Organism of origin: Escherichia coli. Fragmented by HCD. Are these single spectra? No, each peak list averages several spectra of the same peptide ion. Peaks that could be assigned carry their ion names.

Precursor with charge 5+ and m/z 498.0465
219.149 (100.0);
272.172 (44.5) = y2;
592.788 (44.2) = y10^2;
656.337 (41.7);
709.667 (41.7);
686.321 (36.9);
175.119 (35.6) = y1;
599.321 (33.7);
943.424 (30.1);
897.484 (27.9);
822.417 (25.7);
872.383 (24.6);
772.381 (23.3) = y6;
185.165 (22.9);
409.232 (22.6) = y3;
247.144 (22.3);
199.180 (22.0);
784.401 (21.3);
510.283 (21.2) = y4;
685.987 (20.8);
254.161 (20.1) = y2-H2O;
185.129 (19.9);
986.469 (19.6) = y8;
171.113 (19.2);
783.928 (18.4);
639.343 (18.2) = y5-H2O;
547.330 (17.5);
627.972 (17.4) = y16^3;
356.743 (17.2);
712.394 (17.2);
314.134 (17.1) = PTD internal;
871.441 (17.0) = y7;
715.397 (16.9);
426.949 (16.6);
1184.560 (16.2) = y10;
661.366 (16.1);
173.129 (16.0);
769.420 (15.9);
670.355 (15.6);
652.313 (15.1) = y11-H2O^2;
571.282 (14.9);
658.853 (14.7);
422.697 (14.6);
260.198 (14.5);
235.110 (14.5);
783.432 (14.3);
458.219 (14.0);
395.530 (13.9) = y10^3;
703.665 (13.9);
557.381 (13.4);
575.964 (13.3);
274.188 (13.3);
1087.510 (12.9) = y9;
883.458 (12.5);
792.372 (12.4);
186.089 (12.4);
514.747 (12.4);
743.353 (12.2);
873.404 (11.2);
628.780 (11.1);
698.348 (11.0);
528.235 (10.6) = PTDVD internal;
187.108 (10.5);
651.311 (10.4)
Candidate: FIIAC(cam)GSRPYHPTDVDFTHPR - confident
PTMs: carbamidomethylation on C5
Chemical formula: C112H164N32O31S
Calculated monoisotopic mass: 2485.1961 Da
Share of listed intensity explained: 28%
Cleavages seen: 10 of 20
Order not fixed by the main ion series: F1-C5, G6-H11, D16-F17